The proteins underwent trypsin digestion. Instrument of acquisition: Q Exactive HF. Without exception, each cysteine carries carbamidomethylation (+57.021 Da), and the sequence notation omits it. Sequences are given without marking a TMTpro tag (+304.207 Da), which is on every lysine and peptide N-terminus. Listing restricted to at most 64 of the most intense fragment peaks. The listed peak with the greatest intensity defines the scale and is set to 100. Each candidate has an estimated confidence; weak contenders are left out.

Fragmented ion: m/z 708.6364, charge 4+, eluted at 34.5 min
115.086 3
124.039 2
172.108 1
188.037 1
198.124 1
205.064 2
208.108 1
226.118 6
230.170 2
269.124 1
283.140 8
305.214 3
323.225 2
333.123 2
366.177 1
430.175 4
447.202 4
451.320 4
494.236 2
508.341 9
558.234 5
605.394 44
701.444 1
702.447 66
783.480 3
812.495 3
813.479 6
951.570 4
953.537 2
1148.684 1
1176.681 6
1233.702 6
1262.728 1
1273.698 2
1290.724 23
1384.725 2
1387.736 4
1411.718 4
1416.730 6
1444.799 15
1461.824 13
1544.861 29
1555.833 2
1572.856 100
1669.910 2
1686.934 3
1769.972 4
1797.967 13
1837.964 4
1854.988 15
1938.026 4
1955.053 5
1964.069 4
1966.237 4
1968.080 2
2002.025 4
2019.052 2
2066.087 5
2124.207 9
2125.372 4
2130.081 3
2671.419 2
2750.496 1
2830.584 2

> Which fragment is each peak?
y1+ +K 451.32, y2+ +G 508.34, y3+ +P 605.39, y4+ +P 702.45, y10+ 1387.74, b4+ 783.48, b6+ +PA 951.57, b8+ +PQ 1176.68, b9+ +G 1233.70, b10+ +G 1290.72, b12+ +PG 1444.80, b13+ +Q 1572.86, b14+ +P 1669.91, b15+ +Q 1797.97, b16+ +G 1854.99, b17+ +M(+15.99) 2002.03, b18+ +Q 2130.08, y5-NH3+ 813.48, b10-NH3+ 1273.70, b13-NH3+ 1555.83, b16-NH3+ 1837.96, b17-CH4SO+ 1938.03, b18-CH4SO+ 2066.09, a8+ 1148.68, a10+ 1262.73, a13+ 1544.86, a15+ 1769.97, int(PQ-CO) 198.12, int(GM(+15.99)) 205.06, int(PQ) 226.12, int(GGPG) 269.12, int(PQG) 283.14, int(QGM(+15.99)) 333.12, int(PQGM(+15.99)) 430.18, int(PQGGPG) 494.24, int(PQGM(+15.99)Q) 558.23, intact tag 305.21

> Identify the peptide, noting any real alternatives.
PPQRPAPQGGPGQPQGM(+15.99)QPPGK
How sure: 0.95
Other contenders: none close

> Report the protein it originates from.
Synapsin-2 (Syn2, Q63537), residues 450 to 471.